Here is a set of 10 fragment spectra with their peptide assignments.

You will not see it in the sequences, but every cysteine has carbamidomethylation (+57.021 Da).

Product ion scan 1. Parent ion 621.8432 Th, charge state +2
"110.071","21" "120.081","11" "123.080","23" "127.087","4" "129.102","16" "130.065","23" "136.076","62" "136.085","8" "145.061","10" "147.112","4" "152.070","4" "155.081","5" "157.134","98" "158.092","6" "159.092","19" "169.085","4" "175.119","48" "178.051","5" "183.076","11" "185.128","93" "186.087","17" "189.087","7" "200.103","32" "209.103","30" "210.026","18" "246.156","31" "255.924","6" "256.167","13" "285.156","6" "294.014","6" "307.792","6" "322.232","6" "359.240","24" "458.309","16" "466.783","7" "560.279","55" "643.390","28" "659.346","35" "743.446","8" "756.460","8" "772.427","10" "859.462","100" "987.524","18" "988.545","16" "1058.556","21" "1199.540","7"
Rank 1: ALAQSENAVALR, 99%
Intensity explained: 53%
Annotation:
ion	m/z
y8	859.46
a2	157.13
b2	185.13
y1	175.12
internal-AQ	200.10
y6	643.39
y3	359.24
y10	1058.56
y9	987.52
internal-NA	186.09
y4	458.31
b3	256.17
y7	772.43
internal-NAV	285.16
y1-NH3	158.09

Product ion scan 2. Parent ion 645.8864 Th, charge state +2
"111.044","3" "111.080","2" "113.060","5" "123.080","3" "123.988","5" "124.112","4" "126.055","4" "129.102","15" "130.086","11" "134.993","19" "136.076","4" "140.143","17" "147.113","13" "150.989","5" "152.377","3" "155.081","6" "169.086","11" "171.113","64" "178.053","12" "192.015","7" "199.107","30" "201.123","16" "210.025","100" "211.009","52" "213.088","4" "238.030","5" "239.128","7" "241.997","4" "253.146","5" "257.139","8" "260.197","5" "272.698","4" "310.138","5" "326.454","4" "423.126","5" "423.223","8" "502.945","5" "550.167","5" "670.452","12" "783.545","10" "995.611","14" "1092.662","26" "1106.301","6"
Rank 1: TPPPDLPSLLLK, 99%
Intensity explained: 38%
Annotation:
ion	m/z
a2	171.11
b2	199.11
y10	1092.66
y1-H2O	129.10
y9	995.61
y1	147.11
y6	670.45
y1-NH3	130.09
y7	783.55
internal-PPDL	423.22
y2	260.20
internal-PPD	310.14

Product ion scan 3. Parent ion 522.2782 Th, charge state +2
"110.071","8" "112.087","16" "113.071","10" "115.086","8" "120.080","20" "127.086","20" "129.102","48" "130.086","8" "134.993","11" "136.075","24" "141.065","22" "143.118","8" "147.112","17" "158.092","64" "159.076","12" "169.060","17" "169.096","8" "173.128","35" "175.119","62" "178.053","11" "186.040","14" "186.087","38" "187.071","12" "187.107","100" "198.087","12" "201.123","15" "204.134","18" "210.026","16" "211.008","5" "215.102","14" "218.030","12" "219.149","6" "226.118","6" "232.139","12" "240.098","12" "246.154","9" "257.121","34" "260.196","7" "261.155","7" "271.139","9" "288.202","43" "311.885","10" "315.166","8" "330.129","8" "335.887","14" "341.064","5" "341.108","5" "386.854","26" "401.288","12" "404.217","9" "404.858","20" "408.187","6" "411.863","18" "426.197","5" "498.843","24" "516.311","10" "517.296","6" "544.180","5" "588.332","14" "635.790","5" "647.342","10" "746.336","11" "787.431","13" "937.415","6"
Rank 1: NAAAQALAEGK, 99%
Intensity explained: 38%
Annotation:
ion	m/z
y2-NH3	187.11
a2	158.09
y1-H2O	129.10
b2	186.09
b3	257.12
y2	204.13
y1	147.11
b2-NH3	169.06
y6	588.33
y8	787.43
b3-NH3	240.10
y4	404.22
internal-AAQ	271.14
y3-H2O	315.17
y1-NH3	130.09
y5	517.30

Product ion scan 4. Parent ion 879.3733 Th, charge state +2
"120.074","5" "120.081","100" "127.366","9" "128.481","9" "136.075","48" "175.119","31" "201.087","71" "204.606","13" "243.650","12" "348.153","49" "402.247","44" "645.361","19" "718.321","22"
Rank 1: EAFVEM[Oxidation]CDDKDVQR, 90%
Intensity explained: 73%
Annotation:
ion	m/z
Imm-F	120.08
b2	201.09
b3	348.15
y3	402.25
y1	175.12
y5	645.36

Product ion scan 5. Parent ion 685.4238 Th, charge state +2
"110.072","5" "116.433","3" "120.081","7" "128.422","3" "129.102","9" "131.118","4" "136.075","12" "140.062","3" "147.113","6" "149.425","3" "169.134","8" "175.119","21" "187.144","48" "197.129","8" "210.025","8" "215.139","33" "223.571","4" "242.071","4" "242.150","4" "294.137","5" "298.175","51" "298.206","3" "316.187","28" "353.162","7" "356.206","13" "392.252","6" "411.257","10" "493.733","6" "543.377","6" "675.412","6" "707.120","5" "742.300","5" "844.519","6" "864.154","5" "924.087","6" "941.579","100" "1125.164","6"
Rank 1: TLTIPVIETVKR, 90%
Intensity explained: 65%
Annotation:
ion	m/z
y8	941.58
b3-H2O	298.18
a2	187.14
b2	215.14
b3	316.19
y1	175.12
b4-H2O	411.26
b2-H2O	197.13
y7	844.52

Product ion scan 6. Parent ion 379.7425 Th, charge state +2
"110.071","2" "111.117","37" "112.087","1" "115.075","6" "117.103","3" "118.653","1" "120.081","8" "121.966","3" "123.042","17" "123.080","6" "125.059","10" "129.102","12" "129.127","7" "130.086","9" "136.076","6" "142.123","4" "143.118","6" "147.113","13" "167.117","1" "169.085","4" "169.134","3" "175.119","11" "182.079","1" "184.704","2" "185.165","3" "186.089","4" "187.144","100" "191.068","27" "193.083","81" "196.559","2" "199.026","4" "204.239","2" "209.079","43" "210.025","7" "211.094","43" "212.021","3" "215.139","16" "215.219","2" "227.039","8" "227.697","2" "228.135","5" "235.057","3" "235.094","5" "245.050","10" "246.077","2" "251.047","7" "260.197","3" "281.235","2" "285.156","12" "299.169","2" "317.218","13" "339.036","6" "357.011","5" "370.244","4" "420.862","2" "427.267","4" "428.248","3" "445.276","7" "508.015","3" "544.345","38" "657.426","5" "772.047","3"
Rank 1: TLVQGLK, 99%
Intensity explained: 36%
Annotation:
ion	m/z
a2	187.14
y5	544.35
b2	215.14
y1	147.11
y3	317.22
internal-VQG	285.16
y1-H2O	129.10
y1-NH3	130.09
y4	445.28
y6	657.43
y4-H2O	427.27
y2	260.20
y4-NH3	428.25
internal-QGL	299.17

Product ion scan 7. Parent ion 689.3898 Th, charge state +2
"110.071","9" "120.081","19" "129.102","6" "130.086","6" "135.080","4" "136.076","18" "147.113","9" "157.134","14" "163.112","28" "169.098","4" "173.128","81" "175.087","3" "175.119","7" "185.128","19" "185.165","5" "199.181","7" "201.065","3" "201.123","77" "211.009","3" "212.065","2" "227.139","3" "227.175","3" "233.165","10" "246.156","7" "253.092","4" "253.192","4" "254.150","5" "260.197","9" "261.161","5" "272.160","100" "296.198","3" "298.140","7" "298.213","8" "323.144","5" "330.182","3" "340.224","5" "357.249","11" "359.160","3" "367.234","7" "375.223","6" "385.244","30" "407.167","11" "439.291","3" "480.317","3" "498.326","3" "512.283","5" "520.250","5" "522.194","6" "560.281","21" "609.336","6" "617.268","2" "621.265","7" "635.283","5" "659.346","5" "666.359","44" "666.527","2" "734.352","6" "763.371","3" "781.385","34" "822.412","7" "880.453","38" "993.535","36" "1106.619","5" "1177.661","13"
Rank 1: SLALLVDGPHDLK, 99%
Intensity explained: 74%
Annotation:
ion	m/z
b3	272.16
a2	173.13
b2	201.12
y6	666.36
y8	880.45
y9	993.54
y7	781.39
b4	385.24
internal-LA	185.13
internal-LA-CO	157.13
y11	1177.66
a4	357.25
internal-DGPH	407.17
Imm-H	110.07
y1	147.11
y2	260.20
internal-LAL	298.21
internal-LL-CO	199.18
b4-H2O	367.23
y5	609.34
y1-NH3	130.09
y3	375.22
y1-H2O	129.10
y10	1106.62
b3-H2O	254.15
y4	512.28
internal-HD	253.09
y7-H2O	763.37
internal-LL	227.18
b5	498.33
b5-H2O	480.32

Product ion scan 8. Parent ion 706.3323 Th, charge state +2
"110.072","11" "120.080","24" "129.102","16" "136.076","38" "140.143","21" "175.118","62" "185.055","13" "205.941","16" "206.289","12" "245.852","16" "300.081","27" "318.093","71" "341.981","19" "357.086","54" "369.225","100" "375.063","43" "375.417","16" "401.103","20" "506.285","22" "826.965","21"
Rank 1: DSDINFDVHPPR, 90%
Intensity explained: 53%
Annotation:
ion	m/z
y3	369.23
b3	318.09
y1	175.12
b3-H2O	300.08
Imm-F	120.08
y4	506.29
b2-H2O	185.06
Imm-H	110.07

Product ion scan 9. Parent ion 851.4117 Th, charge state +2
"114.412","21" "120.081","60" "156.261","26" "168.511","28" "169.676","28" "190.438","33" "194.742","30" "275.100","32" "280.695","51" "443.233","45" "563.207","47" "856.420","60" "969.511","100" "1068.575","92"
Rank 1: FDDNAAVIINADGNPR, 90%
Intensity explained: 62%
Annotation:
ion	m/z
y9	969.51
y10	1068.58
Imm-F	120.08
y8	856.42
b5	563.21
y4	443.23

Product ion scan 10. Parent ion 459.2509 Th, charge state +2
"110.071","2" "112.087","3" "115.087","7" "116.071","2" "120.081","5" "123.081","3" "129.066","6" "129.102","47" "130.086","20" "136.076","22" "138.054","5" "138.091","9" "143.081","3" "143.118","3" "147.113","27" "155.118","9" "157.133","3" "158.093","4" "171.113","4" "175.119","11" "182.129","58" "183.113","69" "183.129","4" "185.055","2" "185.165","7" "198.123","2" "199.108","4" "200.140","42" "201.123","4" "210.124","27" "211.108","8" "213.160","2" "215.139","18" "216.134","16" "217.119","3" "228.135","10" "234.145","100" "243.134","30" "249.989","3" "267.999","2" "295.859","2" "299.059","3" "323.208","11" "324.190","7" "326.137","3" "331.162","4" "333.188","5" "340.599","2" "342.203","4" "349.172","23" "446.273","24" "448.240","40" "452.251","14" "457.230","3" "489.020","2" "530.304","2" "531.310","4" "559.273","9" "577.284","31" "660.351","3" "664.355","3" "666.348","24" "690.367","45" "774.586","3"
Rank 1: QVLEVDSK, 99%
Intensity explained: 65%
Annotation:
ion	m/z
y2	234.15
y1-H2O	129.10
y6	690.37
a2	200.14
y4	448.24
y5	577.28
internal-LE	243.13
b2-H2O	210.12
y1	147.11
b6-H2O	666.35
y3	349.17
y1-NH3	130.09
internal-LE-CO	215.14
y2-H2O	216.13
b4-H2O	452.25
b3-H2O	323.21
b2	228.14
y5-H2O	559.27
b2-NH3	211.11
internal-VL-CO	185.17
b3-NH3	324.19
internal-VLE	342.20
y3-H2O	331.16
y2-NH3	217.12
internal-LEVD	457.23
internal-VL	213.16

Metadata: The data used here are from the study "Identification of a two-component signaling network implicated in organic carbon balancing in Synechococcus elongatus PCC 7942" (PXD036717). Organism: Synechococcus elongatus PCC 7942 = FACHB-805. The study looks for two-component signaling proteins in Synechococcus elongatus PCC 7942 that may sense sugar or energy status, using a strain engineered to export sucrose (CscB-SPS). Proximity labeling with APEX2 fused to RpaA, CikB, ManS or NblS mapped the protein interactors of each factor against the parent strain without the fusion. The runs here are combined search outputs for each bait-versus-control comparison. Protease: trypsin. Source instrument: Q Exactive. Fragment peaks have been charge-reduced to 1+ wherever their charge could be determined.